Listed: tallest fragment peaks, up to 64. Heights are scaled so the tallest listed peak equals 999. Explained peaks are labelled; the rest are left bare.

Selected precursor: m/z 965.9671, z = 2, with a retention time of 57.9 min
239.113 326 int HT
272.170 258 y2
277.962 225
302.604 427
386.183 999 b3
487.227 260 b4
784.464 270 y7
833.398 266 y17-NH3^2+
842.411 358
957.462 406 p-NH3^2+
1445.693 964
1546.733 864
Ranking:
1. TFHTGGSASADDITQGLPR (0.60)
Neutral mass: 1929.920 Da

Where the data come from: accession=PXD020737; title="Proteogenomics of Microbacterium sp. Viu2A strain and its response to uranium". Derived from Microbacterium sp. Experimental condition: strain: Viu2A. Proteins were cut into peptides with trypsin. MS instrument: Q Exactive HF.